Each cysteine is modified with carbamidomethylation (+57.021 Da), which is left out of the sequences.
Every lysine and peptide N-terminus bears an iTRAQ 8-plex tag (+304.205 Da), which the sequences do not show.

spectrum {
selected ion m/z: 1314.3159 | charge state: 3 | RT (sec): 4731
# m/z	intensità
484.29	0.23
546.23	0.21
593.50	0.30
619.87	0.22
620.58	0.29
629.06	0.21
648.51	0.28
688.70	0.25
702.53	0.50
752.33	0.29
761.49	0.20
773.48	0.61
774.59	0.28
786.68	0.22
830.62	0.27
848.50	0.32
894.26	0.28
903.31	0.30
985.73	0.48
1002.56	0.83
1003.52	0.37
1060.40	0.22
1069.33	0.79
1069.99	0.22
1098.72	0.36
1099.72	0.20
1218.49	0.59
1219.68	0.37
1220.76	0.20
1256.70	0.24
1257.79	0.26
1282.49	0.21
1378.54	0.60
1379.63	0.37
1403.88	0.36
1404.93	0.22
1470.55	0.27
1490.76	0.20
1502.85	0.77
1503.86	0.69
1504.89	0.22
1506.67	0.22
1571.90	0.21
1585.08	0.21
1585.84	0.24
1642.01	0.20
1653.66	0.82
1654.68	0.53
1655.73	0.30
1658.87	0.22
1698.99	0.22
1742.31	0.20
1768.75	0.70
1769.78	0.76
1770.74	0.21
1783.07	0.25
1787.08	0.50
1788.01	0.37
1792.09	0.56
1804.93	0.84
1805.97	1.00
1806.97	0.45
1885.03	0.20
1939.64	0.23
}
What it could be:
1. TLELSHLSAFVSSQPTGLDFQCSEGGDNLSVGQR 0.99
PTMs: only the fixed ones
From protein: ATP-binding cassette sub-family C member 3 (Abcc3, O88563)
Residues: 1393-1426
Neutral mass: 3939.926 Da
Order not fixed by the main ion series: T1-E3, L7-S8, S12-Q14, P15-L18, S23-E24, G25-D27, V31-R34
Peak labels:
- 1805.97: b14 isotope
- 1804.93: b14
- 1002.56: y10
- 1653.66: y15
- 1069.33: y20 2+
- 1502.85: b11
- 1769.78: y16 isotope
- 1768.75: y16
- 1503.86: b11 isotope
- 773.48: y7
- 1378.54: y13
- 1218.49: y12
- 1654.68: y15 isotope
- 702.53: b10 2+
- 985.73: b6
- 1379.63: y13 isotope
- 1219.68: y12 isotope
- 1003.52: y10 isotope
- 1098.72: b7 or y31 3+
- 1403.88: b10
- 848.50: b5
- 903.31: b14 2+
- 593.50: b8 2+
- 752.33: b11 2+
- 648.51: b3
- 774.59: y7 isotope
- 1470.55: b24 2+
- 1256.70: b9
- 1658.87: b13-H2O
- 1506.67: y14
- 1404.93: b10 isotope
- 629.06: b9 2+
- 1571.90: b12-H2O
- 1282.49: b21 2+
- 546.23: y5
- 1585.08: b27 2+
- 1885.03: b15-NH3
- 761.49: b4
- 1742.31: b30 2+
- 1642.01: b28 2+

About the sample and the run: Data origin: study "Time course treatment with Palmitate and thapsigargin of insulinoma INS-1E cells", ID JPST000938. The sample was taken from Rattus rattus. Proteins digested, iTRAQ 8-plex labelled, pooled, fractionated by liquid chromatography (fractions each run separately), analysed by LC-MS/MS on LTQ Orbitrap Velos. Sample conditions: material: INS-1E insulinoma cells; strain: INS-1E. Protease used: trypsin. Acquisition details: instrument LTQ Orbitrap Velos, fragmentation CID. MS2 resolution: low (0.5 m/z tolerance).